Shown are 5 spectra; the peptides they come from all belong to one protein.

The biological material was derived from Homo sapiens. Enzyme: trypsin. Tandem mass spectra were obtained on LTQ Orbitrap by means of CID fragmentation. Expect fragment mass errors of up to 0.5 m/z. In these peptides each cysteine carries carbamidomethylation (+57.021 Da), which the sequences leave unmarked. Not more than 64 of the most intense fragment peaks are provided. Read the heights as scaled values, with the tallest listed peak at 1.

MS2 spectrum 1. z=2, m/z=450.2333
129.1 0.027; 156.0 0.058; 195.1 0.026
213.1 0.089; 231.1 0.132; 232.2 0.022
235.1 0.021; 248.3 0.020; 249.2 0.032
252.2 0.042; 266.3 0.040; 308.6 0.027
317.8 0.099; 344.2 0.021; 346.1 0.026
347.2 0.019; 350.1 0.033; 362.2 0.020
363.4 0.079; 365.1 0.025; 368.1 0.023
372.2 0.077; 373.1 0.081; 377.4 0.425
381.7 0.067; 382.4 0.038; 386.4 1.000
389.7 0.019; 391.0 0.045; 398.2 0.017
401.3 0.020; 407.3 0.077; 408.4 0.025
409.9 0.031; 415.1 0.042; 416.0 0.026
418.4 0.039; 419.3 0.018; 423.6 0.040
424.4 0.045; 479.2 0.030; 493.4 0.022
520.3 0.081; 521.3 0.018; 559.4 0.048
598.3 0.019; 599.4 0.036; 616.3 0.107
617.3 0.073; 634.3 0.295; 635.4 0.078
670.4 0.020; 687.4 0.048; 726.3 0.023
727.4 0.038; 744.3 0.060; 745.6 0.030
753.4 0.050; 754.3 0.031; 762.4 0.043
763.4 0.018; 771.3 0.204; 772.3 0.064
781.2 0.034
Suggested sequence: KHNLGHGH
Match confidence: 0.99
Fragment annotation: 386.4 -> y7(2+); 634.3 -> y6; 771.3 -> y7; 616.3 -> y6-18; 317.8 -> y6(2+); 213.1 -> y2; 520.3 -> y5; 373.1 -> b7(2+); 635.4 -> y6+i; 407.3 -> y4; 772.3 -> y7+i; 744.3 -> b7; 156.0 -> y1; 687.4 -> b6; 266.3 -> b2; 727.4 -> b7-17; 350.1 -> y3; 249.2 -> b2-17; 195.1 -> y2-18; 408.4 -> y4+i; 726.3 -> b7-18; 493.4 -> b4; 248.3 -> b2-18; 362.2 -> b3-18; 521.3 -> y5+i

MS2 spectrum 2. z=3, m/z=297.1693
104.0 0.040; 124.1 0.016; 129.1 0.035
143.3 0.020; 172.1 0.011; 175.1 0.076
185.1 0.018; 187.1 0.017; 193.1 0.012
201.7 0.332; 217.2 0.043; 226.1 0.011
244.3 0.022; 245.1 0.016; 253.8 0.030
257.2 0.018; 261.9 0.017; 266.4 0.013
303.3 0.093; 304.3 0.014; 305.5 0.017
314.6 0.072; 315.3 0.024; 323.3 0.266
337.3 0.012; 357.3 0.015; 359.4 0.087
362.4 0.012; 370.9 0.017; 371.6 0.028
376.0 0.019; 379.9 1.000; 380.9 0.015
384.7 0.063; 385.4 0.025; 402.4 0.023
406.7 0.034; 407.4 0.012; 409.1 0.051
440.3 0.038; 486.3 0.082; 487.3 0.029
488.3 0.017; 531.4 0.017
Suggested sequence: MLNEVKR
Match confidence: 0.99
Fragment annotation: 379.9 -> y6(2+); 201.7 -> y3(2+); 323.3 -> y5(2+); 303.3 -> y2; 359.4 -> b3; 175.1 -> y1; 217.2 -> a2; 385.4 -> y3-17; 402.4 -> y3

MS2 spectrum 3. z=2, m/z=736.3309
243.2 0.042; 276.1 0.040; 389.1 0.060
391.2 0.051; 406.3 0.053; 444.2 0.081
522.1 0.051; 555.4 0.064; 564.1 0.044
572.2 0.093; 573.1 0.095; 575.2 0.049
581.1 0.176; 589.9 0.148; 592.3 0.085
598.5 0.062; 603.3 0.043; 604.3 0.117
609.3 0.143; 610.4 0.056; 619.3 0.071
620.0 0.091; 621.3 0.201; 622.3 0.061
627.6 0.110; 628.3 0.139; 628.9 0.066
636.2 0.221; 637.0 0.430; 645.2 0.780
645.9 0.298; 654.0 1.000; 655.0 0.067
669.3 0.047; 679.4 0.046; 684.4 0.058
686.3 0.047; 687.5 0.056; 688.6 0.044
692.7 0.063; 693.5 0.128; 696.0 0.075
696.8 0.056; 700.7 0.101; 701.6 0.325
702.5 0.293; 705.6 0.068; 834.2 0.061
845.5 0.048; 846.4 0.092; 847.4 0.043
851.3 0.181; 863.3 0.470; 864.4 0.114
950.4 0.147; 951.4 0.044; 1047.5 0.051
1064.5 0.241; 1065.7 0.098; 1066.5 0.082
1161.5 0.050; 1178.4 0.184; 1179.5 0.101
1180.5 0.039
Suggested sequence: KYNSQNQSNNQF
Match confidence: 0.99
Fragment annotation: 654.0 -> b11(2+); 863.3 -> b7; 1064.5 -> b9; 621.3 -> b5; 1178.4 -> b10; 851.3 -> y7; 589.9 -> b10(2+); 950.4 -> b8; 609.3 -> y5; 604.3 -> b5-17; 864.4 -> b7+i; 1179.5 -> b10+i; 846.4 -> b7-17; 834.2 -> y7-17; 622.3 -> b5+i; 389.1 -> b3-17; 610.4 -> y5+i; 406.3 -> b3; 522.1 -> y4; 1047.5 -> b9-17; 391.2 -> y3-17; 1161.5 -> b10-17; 951.4 -> b8+i; 847.4 -> b7-17+i; 603.3 -> b5-18; 276.1 -> y2-18

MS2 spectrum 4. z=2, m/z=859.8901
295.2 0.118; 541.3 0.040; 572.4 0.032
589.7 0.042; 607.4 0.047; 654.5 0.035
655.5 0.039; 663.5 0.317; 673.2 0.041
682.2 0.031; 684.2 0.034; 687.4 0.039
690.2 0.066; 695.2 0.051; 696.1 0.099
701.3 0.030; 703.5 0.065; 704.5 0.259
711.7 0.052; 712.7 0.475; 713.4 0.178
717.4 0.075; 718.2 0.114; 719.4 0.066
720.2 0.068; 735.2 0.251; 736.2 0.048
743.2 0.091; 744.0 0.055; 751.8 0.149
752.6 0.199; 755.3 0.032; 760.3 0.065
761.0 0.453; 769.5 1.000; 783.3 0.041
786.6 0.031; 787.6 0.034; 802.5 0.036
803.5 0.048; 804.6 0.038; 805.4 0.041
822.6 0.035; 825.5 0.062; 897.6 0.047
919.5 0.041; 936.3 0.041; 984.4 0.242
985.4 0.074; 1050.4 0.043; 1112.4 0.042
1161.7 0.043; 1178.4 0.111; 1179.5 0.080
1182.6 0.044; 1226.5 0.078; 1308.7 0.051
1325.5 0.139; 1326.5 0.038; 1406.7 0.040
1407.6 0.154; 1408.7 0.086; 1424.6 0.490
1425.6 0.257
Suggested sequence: YNSQNQSNNQFVLY
Match confidence: 0.99
Fragment annotation: 1424.6 -> b12; 1425.6 -> b12+i; 735.2 -> b6; 984.4 -> y8; 1407.6 -> b12-17; 1325.5 -> b11; 295.2 -> y2; 718.2 -> b6-17; 1178.4 -> b10; 1408.7 -> b12-17+i; 1179.5 -> b10+i; 1226.5 -> y10; 985.4 -> y8+i; 719.4 -> b6-17+i; 736.2 -> b6+i; 1050.4 -> b9; 783.3 -> y6; 936.3 -> b8; 805.4 -> b7-17; 541.3 -> y4; 1406.7 -> b12-18; 1326.5 -> b11+i

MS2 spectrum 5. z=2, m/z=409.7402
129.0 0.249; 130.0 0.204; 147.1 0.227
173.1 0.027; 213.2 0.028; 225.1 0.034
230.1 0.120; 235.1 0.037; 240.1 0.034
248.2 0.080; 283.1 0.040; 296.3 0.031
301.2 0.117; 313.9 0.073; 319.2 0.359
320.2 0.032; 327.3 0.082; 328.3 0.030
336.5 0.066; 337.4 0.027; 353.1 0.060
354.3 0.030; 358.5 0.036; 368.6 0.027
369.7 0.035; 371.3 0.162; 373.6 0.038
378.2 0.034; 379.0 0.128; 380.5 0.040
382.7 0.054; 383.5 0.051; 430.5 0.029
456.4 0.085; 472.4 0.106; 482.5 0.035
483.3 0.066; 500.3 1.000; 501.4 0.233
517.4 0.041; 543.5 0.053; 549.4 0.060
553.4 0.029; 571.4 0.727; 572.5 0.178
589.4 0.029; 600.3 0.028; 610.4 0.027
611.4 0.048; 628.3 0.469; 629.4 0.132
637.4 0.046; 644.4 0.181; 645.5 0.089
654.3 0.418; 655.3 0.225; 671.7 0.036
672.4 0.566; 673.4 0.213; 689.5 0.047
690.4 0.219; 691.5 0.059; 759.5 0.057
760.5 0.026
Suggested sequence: RITEATK
Match confidence: 0.99
Fragment annotation: 500.3 -> b4; 571.4 -> b5; 672.4 -> b6; 654.3 -> b6-18; 319.2 -> y3; 501.4 -> b4+i; 147.1 -> y1; 673.4 -> b6+i; 644.4 -> y6-18 or a6; 572.5 -> b5+i; 371.3 -> b3; 230.1 -> y2-18; 301.2 -> y3-18; 248.2 -> y2; 483.3 -> b4-17; 549.4 -> y5; 553.4 -> b5-18

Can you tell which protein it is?
Kininogen-1 (KNG1, P01042).

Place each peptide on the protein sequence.
KYNSQNQSNNQF (43-54), YNSQNQSNNQFVLY (44-57), RITEATK (58-64), MLNEVKR (178-184), KHNLGHGH (438-445).

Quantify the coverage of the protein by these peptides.
Covered: 37 of 644 residues = 6%.